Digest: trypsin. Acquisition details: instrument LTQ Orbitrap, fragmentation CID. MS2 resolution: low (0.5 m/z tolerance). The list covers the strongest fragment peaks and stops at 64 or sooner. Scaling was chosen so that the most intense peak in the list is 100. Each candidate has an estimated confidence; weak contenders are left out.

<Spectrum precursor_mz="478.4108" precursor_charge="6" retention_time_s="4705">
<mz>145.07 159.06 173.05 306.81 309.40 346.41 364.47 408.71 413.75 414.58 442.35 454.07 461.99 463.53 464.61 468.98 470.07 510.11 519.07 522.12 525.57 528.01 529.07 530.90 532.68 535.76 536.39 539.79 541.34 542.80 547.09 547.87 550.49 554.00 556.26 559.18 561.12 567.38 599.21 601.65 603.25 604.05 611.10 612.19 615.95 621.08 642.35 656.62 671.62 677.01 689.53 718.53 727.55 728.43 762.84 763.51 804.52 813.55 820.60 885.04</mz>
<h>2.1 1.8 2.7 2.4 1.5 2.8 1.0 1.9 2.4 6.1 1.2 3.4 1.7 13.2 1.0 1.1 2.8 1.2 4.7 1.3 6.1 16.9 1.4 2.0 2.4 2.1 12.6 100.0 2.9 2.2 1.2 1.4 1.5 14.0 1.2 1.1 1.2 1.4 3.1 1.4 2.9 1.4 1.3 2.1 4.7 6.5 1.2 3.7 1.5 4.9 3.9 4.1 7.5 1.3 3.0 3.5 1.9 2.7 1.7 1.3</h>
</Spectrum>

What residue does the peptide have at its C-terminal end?
Lysine, K.

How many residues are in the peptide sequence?
The peptide has 26 residues.

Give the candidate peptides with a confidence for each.
TAAYGHFGRDDADFTWEVVKPLKGGK [99%]

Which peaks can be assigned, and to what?
599.21 is y6, 727.55 is y7, 413.75 is y8^2, 463.53 is y9^2, 528.01 is y10^2, 621.08 is y11^2, 173.05 is b2, 689.53 is b13^2, 762.84 is b14^2, 813.55 is b15^2, 145.07 is a2, 728.43 is y7 M+1

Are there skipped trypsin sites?
missed=2; after R9 and K23.

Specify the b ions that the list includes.
b2, b13, b14 and b15.